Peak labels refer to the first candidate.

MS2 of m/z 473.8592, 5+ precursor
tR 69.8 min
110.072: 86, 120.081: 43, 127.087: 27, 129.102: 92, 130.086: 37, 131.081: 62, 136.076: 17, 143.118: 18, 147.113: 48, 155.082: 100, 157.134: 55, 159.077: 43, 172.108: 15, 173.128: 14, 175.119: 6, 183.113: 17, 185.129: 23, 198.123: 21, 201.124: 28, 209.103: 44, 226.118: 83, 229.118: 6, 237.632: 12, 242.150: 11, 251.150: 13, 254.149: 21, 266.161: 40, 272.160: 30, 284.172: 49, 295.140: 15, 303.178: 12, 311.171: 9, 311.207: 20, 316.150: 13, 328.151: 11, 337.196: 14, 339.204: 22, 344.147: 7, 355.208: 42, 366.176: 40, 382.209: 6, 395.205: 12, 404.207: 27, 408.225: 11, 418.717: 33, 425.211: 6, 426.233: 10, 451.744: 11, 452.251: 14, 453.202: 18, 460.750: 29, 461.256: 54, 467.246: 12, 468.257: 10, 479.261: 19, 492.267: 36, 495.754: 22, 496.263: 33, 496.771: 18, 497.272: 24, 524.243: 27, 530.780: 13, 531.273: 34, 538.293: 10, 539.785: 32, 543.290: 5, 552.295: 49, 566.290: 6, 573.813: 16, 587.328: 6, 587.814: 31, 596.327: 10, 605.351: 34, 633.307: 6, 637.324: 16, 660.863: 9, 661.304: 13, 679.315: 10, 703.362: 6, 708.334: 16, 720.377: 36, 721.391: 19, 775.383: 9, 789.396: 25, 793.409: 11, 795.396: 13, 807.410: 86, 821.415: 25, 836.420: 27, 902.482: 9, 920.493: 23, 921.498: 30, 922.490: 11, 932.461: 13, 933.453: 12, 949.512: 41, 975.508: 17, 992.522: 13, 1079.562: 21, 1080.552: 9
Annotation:
- 147.113: y1 +K
- 284.172: y2 +H
- 355.208: y3 +A
- 492.267: y4 +H
- 605.351: y5 +L
- 303.178: y5^2
- 720.377: y6 +D
- 807.410: y7 +S
- 404.207: y7^2
- 920.493: y8 +L
- 460.750: y8^2
- 539.785: y10^2 +SA
- 596.327: y11^2 +L
- 721.391: b7
- 836.420: b8 +D
- 418.717: b8^2
- 949.512: b9 +L
- 552.295: b11^2 +PG
- 587.814: b12^2 +A
- 129.102: y1-H2O
- 130.086: y1-NH3
- 266.161: y2-H2O
- 337.196: y3-H2O
- 789.396: y7-H2O
- 395.205: y7-H2O^2
- 902.482: y8-H2O
- 451.744: y8-H2O^2
- 530.780: y10-H2O^2
- 531.273: y10-NH3^2
- 183.113: b2-NH3
- 339.204: b4-NH3
- 543.290: b11-H2O^2
- 226.118: internal PGA
- 242.150: internal GAL
- 254.149: internal ALS-H2O
- 272.160: internal ALS
- 316.150: internal LSD
- 344.147: internal LDD
- 366.176: internal HLD
- 426.233: internal PGALS
- 497.272: internal PGALSA
- 110.072: imm. H
Peptide: KAVGHLDDLPGALSALSDLHAHK
Match probability: 99%
Elemental formula: C104H169N31O32
Theoretical neutral mass: 2364.2550 Da
Order taken from the database: K1-D7, P10-G11, S14-A15

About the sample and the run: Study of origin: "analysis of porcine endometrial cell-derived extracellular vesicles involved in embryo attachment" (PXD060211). Taxonomy: Sus scrofa domesticus. Experimental condition: strain: primary endometrial cells; material: extracellular vesicles from cell culture medium; medium: DMEM without fetal bovine serum. The proteins underwent trypsin digestion. Data were collected on Q Exactive.